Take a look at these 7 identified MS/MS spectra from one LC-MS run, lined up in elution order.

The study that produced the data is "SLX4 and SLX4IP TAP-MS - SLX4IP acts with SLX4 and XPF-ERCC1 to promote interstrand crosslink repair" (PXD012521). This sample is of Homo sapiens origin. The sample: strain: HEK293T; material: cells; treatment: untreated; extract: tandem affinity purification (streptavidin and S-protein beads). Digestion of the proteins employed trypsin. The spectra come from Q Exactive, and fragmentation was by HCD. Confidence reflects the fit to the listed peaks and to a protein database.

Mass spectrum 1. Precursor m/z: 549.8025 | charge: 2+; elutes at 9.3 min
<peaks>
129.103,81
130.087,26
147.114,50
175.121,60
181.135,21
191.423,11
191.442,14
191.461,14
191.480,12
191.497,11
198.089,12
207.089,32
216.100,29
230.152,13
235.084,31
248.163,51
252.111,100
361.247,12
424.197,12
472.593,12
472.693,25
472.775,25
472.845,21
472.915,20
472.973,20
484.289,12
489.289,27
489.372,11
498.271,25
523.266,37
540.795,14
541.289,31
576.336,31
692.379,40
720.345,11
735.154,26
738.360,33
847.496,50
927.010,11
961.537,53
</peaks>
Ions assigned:
- 129.103: y1-H2O
- 130.087: y1-NH3
- 147.114: y1
- 198.089: internal-NT-H2O
- 216.100: internal-NT
- 230.152: y2-H2O
- 235.084: b2-NH3
- 248.163: y2
- 252.111: b2
- 361.247: y3
- 424.197: b4
- 523.266: b5
- 540.795: parent-H2O++
- 541.289: parent-NH3++
- 576.336: y5
- 720.345: b7-H2O
- 738.360: b7
- 847.496: y8
- 961.537: y9
Ranked matches:
- HNTAVSQLTK, probability 0.99
Error: +6.8 ppm
Protein's organism: Homo sapiens
Measured neutral mass: 1097.590 Da

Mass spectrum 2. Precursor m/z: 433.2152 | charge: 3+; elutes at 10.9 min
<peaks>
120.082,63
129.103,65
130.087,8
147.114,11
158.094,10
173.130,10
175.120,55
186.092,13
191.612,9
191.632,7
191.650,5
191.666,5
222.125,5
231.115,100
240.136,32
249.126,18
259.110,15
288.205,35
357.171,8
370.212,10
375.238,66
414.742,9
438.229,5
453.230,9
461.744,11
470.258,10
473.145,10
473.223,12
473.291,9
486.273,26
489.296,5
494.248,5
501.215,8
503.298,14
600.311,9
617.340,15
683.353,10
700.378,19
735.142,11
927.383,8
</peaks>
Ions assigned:
- 120.082: F immonium
- 158.094: y1-NH3
- 175.120: y1
- 249.126: a2
- 259.110: b2-H2O
- 288.205: y2
- 375.238: y3
- 438.229: y7-NH3++
- 486.273: y4-NH3
- 503.298: y4
- 600.311: y5-NH3
- 617.340: y5
- 700.378: y6-CH4SO
Ranked matches:
- EFEKM[+15.9949]NQSLR, probability 0.99
Error: +8.1 ppm
Protein's organism: Homo sapiens
Measured neutral mass: 1296.624 Da

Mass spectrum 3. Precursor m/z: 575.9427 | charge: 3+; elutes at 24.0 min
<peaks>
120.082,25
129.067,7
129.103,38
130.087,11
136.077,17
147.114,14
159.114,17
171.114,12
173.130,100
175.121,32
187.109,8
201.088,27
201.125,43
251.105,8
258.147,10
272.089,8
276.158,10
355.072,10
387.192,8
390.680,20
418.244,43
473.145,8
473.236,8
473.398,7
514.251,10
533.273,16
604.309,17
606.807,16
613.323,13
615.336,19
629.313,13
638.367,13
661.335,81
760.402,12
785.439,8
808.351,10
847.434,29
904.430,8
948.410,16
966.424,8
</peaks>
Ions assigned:
- 120.082: F immonium
- 129.067: b2
- 175.121: y1
- 258.147: internal-ASV
- 418.244: y4
- 514.251: y15+++
- 533.273: y5
- 604.309: y6
- 661.335: y7
- 760.402: y8
- 808.351: b8
- 847.434: y9
- 948.410: b10-H2O
- 966.424: b10
Ranked matches:
- AGGGRDM[+15.9949]FASVGADGSVR, probability 0.99
Error: +9.4 ppm
Protein's organism: Homo sapiens
Measured neutral mass: 1724.806 Da

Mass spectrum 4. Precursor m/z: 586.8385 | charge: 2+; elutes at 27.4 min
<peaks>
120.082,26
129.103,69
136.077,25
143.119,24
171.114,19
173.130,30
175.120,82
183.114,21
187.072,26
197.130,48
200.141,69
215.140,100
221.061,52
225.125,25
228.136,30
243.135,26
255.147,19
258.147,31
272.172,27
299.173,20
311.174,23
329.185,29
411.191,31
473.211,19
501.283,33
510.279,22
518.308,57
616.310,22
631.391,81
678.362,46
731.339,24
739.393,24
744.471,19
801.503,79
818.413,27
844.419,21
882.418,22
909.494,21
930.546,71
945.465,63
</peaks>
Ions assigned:
- 143.119: internal-GL-CO
- 171.114: internal-GL
- 175.120: y1
- 187.072: internal-EG
- 215.140: a2
- 225.125: b2-H2O
- 243.135: b2
- 411.191: b4-H2O
- 501.283: y4-NH3
- 518.308: y4
- 631.391: y5
- 744.471: y6
- 801.503: y7
- 930.546: y8
Ranked matches:
- ELEGLINTKR, probability 0.99
Error: +5.4 ppm
Protein's organism: Homo sapiens
Measured neutral mass: 1171.662 Da
Probably mixed in: NITLDDASAPR (2+, m/z 586.80): b2 228.136, y2 272.172, b3 329.185, y6 616.310, y7 731.339, y8 844.419, y9 945.465

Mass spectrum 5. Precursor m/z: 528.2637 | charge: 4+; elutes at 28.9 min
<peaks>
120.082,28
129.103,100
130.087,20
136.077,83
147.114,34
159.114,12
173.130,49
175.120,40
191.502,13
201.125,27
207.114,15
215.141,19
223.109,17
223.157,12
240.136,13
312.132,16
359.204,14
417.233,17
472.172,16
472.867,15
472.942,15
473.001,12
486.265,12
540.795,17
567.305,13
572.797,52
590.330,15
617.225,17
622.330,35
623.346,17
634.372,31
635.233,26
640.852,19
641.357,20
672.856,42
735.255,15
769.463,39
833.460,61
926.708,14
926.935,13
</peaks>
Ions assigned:
- 129.103: y1-H2O
- 130.087: y1-NH3
- 136.077: Y immonium
- 147.114: y1
- 312.132: internal-SSH
- 417.233: y7++
- 472.172: b5-H2O
- 540.795: y10-CH4SO++
- 572.797: y10++
- 590.330: y11-CH4SO++
- 622.330: y11++
- 635.233: b6-H2O
- 640.852: y12-CH4SO++
- 641.357: y12-CH4SO++ iso1
- 672.856: y12++
- 769.463: y7-CH4SO
- 833.460: y7
Ranked matches:
- DGTESYLTVSSHPNSLM[+15.9949]KK, probability 0.90
Error: +9.9 ppm
Protein's organism: Homo sapiens
Measured neutral mass: 2109.026 Da

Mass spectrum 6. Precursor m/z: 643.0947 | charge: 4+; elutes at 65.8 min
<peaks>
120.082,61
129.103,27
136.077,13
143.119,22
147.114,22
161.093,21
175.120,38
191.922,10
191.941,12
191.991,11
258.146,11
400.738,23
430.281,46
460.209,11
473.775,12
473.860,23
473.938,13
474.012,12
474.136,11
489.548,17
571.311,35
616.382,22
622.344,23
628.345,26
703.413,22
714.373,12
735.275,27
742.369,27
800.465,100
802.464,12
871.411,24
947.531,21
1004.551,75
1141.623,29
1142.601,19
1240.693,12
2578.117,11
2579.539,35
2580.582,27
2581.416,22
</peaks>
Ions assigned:
- 120.082: F immonium
- 161.093: a2
- 175.120: y1
- 258.146: internal-SVA
- 400.738: y8++
- 430.281: y4
- 571.311: y11++
- 616.382: y6
- 703.413: y7
- 714.373: a7
- 742.369: b7
- 800.465: y8
- 871.411: b8
- 947.531: y9
- 1004.551: y10
- 1141.623: y11
- 1240.693: y12
Ranked matches:
- TSGRGPWEM[+15.9949]VLVVHGFPSSVAALR, probability 0.90
Error: +8.8 ppm
Protein's organism: Homo sapiens
Measured neutral mass: 2568.350 Da

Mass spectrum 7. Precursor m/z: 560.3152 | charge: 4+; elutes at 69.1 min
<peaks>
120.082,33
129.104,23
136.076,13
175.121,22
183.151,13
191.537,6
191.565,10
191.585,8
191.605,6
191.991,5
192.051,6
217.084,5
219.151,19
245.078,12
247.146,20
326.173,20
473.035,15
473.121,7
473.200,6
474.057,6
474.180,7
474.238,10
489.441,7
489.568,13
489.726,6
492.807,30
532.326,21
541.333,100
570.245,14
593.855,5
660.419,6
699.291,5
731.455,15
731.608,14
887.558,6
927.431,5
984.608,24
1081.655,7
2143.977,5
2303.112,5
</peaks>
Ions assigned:
- 120.082: F immonium
- 175.121: y1
- 217.084: internal-DE-CO
- 219.151: a2
- 245.078: internal-DE
- 247.146: b2
- 326.173: internal-PLD
- 492.807: y9++
- 532.326: y4
- 541.333: y10++
- 570.245: internal-PLDED
- 660.419: y5
- 699.291: internal-PLDEDE
- 731.455: y6
- 887.558: y8
- 984.608: y9
- 1081.655: y10
Ranked matches:
- FVIPLDEDEVPPGVAKPLFR, probability 0.90
Error: +9.9 ppm
Protein's organism: Homo sapiens
Measured neutral mass: 2237.232 Da